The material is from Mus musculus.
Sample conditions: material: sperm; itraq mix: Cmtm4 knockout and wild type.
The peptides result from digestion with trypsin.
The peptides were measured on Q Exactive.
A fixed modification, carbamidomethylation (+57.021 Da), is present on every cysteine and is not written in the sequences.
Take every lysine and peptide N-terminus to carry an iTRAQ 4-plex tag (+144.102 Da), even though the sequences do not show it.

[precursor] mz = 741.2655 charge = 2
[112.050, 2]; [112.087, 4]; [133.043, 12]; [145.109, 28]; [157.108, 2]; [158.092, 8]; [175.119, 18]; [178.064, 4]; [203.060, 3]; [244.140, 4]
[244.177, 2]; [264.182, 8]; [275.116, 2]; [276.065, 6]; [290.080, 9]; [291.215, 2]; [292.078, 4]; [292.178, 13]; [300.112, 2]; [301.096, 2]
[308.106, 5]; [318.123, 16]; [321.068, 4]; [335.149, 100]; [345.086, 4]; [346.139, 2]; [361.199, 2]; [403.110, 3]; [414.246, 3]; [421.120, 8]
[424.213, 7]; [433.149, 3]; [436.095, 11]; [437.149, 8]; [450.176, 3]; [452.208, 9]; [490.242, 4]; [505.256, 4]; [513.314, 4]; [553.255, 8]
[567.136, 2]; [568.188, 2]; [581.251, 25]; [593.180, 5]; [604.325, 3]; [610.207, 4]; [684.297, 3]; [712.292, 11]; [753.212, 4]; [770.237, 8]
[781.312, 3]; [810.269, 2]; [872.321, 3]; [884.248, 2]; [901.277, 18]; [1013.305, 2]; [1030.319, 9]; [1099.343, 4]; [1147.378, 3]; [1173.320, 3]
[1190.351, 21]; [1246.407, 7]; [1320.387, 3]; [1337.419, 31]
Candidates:
  FCEMCCDCR: 99%
Molecular formula: C53[13C]3H88N17[15N]O19S5; Calculated mass: 1480.5148 Da; Intensity explained: 77%; Cleavages seen: 8 of 8; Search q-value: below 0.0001; Protein's organism: Mus musculus; Order taken from the database: none
Matched peaks:
[112.050, 2] = none; [112.087, 4] = immonium R-NH3; [133.043, 12] = immonium C(cam); [145.109, 28] = whole tag; [157.108, 2] = y1-H2O; [158.092, 8] = y1-NH3; [175.119, 18] = y1; [178.064, 4] = none; [203.060, 3] = none; [244.140, 4] = none
[244.177, 2] = none; [264.182, 8] = a1; [275.116, 2] = none; [276.065, 6] = CD internal; [290.080, 9] = CE internal; [291.215, 2] = none; [292.078, 4] = MC internal; [292.178, 13] = b1; [300.112, 2] = none; [301.096, 2] = none
[308.106, 5] = none; [318.123, 16] = y2-NH3; [321.068, 4] = CC internal; [335.149, 100] = y2; [345.086, 4] = none; [346.139, 2] = none; [361.199, 2] = none; [403.110, 3] = CEM-H2O internal; [414.246, 3] = none; [421.120, 8] = CEM internal
[424.213, 7] = a2; [433.149, 3] = y3-NH3; [436.095, 11] = CCD internal; [437.149, 8] = none; [450.176, 3] = y3; [452.208, 9] = b2; [490.242, 4] = none; [505.256, 4] = none; [513.314, 4] = none; [553.255, 8] = a3
[567.136, 2] = MCCD internal; [568.188, 2] = none; [581.251, 25] = b3; [593.180, 5] = y4-NH3; [604.325, 3] = none; [610.207, 4] = y4; [684.297, 3] = a4; [712.292, 11] = b4; [753.212, 4] = y5-NH3; [770.237, 8] = y5
[781.312, 3] = none; [810.269, 2] = none; [872.321, 3] = b5; [884.248, 2] = y6-NH3; [901.277, 18] = y6; [1013.305, 2] = none; [1030.319, 9] = y7; [1099.343, 4] = none; [1147.378, 3] = b7; [1173.320, 3] = y8-NH3
[1190.351, 21] = y8; [1246.407, 7] = none; [1320.387, 3] = none; [1337.419, 31] = none